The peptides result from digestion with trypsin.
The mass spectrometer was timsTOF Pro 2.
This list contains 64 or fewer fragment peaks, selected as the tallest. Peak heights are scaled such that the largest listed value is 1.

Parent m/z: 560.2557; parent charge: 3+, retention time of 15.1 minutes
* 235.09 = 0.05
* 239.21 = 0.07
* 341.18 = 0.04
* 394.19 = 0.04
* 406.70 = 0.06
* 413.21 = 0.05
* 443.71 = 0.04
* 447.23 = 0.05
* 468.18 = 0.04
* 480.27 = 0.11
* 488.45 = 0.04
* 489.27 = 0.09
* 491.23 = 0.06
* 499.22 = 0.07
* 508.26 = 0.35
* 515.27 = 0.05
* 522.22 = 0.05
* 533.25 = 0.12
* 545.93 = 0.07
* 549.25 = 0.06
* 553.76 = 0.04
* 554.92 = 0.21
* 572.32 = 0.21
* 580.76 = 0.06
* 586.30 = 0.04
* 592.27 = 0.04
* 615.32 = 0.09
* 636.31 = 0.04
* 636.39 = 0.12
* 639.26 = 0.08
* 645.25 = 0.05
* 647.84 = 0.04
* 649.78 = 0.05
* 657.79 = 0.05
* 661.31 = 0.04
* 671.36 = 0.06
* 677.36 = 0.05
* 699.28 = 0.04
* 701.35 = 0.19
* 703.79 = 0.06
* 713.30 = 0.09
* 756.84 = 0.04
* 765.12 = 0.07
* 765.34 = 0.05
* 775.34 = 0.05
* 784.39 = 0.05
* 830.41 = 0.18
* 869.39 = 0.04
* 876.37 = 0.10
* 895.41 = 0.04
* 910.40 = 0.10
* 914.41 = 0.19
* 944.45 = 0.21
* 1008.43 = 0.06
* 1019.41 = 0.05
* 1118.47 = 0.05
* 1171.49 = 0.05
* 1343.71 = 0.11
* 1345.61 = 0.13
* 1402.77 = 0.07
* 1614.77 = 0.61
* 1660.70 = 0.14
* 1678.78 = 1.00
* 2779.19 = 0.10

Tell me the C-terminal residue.
That is arginine (R).

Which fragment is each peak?
508.26 [b(4)]; 914.41 [b(7)]; 701.35 [y(6)-CH4SO]; 480.27 [a(4)]; 876.37 [y(7)-H2O]; 489.27 [y(4)]; 639.26 [b(10)++]; 491.23 [b(4)-NH3]; 703.79 [y(11)-NH3++]; 1008.43 [y(8)]; 765.34 [y(6)]; 522.22 [b(8)++]; 1171.49 [y(9)]; 636.31 [y(5)]

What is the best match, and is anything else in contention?
VRN(+0.98)HYNEEM(+15.99)SNLR, fairly confident